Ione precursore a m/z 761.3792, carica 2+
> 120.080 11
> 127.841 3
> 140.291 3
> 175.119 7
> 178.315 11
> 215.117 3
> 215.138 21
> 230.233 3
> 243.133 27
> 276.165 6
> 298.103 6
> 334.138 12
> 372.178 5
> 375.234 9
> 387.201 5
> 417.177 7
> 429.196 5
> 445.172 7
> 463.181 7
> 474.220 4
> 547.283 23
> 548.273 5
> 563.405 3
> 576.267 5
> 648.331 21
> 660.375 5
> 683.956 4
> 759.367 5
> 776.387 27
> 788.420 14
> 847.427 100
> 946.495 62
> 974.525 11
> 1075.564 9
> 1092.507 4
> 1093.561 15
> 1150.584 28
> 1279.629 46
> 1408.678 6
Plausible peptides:
* IEEGFVAQTGDVTR: 99%
Modified residues: none; Calculated mass: 1520.7471 Da; Explained intensity: 81%; Bonds covered: 12 of 13; Precursor neutral mass: 1520.744 Da; Residues whose order the peaks leave open: G10-D11
Labelled peaks: y8 (847.43); y9 (946.50); y12 (1279.63); y11 (1150.58); b2 (243.13); y7 (776.39); y5 (547.28); a2 (215.14); y6 (648.33); y10 (1093.56); internal EGF (334.14); immonium F (120.08); y3 (375.23); y1 (175.12); internal EEGF (463.18); y13 (1408.68); y2 (276.17); b5 (576.27); a5 (548.27); y7-NH3 (759.37); b4 (429.20); b3 (372.18)

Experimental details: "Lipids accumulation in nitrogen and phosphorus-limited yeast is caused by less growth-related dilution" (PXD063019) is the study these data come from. The study covers Yarrowia lipolytica and Rhodotorula toruloides. The sample: strain: IFO0880; material: cells; method: label-free data-dependent acquisition, Orbitrap Fusion Lumos. The digestion used trypsin. Peptides were fragmented with HCD.